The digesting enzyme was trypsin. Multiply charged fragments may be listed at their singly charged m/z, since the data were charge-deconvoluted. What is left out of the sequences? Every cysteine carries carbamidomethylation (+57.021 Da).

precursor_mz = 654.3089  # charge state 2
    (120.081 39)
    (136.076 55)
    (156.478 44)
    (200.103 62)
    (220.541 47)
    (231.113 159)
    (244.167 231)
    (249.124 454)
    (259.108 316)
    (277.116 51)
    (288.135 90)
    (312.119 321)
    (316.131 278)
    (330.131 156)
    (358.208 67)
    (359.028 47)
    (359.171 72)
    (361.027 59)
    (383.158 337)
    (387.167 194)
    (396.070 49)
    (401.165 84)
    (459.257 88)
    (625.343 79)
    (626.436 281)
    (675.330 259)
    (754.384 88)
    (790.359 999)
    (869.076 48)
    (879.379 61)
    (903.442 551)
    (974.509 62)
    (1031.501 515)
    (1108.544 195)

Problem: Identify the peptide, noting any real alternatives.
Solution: {"EFGAIDSETNPK": "99%"}

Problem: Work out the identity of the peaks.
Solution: 120.081: imm(F) | 244.167: y2 | 249.124: a2 | 259.108: b2-H2O | 277.116: b2 | 316.131: b3-H2O | 358.208: y3 | 387.167: b4-H2O | 459.257: y4 | 675.330: y6 | 790.359: y7 | 903.442: y8 | 1031.501: y10

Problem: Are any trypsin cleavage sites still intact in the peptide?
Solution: Zero missed sites.

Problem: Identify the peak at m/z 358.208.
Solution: m/z 358.208: y3, the last 3 residues (NPK), charge 1+.

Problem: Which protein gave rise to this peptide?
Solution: RNA helicase (LOC113501367, A0A7E5WDN9, Trichoplusia ni), residues 478 to 489.